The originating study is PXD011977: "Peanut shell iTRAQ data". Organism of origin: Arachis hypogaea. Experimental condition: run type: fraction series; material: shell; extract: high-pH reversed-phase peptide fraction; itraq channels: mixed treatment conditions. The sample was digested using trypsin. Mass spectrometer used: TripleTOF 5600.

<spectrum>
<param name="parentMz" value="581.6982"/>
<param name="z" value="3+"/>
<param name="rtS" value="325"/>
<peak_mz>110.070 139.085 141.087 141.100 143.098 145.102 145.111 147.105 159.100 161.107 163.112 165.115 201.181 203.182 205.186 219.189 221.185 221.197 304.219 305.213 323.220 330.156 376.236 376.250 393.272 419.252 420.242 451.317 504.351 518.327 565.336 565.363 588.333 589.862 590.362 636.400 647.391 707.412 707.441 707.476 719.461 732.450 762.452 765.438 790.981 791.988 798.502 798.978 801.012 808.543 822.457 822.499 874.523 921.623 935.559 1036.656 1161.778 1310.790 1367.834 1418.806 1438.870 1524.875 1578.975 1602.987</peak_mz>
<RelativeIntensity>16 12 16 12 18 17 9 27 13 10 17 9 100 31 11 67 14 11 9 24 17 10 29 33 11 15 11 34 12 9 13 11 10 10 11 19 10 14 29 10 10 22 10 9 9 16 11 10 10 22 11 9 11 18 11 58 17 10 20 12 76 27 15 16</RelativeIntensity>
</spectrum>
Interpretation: [+304.2054]-AK[+304.2054]LDAANK[+304.2054] (99%)
Monoisotopic mass: 1742.0818 Da; Bonds covered: 7 of 7; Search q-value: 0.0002; Observed mass: 1742.073 Da; Order not shown by the fragments: none
Assignments:
305.213: intact tag
376.250: b1
451.317: y1
565.363: y2
589.862: b6++
590.362: b6++ iso1
636.400: y3
707.441: y4
732.450: K[+304.2054]LDA internal
808.543: b2
822.457: y5
921.623: b3
935.559: y6
1036.656: b4
1367.834: y7